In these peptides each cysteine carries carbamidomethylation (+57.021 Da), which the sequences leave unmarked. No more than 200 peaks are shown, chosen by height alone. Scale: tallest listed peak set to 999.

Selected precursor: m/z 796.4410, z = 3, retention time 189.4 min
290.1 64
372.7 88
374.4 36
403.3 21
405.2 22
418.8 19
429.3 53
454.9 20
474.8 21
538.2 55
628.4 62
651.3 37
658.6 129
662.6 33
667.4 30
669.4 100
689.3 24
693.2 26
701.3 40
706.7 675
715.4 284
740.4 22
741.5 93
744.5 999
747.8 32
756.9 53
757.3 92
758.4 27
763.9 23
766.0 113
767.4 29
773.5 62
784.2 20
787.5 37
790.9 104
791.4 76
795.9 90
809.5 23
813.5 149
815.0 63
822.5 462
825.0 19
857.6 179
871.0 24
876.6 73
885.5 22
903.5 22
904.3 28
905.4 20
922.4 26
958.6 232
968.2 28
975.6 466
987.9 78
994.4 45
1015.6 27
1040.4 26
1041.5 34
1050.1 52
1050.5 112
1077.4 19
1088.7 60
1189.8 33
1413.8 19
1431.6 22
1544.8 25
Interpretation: AYIDKGDLVPDEITIPMILDR
Conf.: 0.99
Other possibilities: none
PTMs: none
Monoisotopic mass: 2386.2454 Da
Explained intensity: 65%
Bonds covered: 8 of 20
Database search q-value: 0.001
Order not shown by the fragments: A1-L8, D11-I13, P16-I18, D20-R21
Fragment assignments:
290.1: y2
372.7: y6²⁺
403.3: y3
658.6: y11²⁺
706.7: y12²⁺ or b13-H2O²⁺
715.4: b13²⁺
744.5: y6
757.3: b14-H2O²⁺ or b14-NH3²⁺
766.0: b14²⁺
790.9: p-H2O³⁺
822.5: b15²⁺
857.6: y7
876.6: b8
958.6: y8
975.6: b9

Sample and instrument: Taxonomy: Desulfosarcina variabilis str. Montpellier. The sample: strain: 3be13; material: cell pellet. The protease used was trypsin. The mass spectrometer was Bruker Daltonics amaZon series. Fragment tolerance: 0.5 m/z.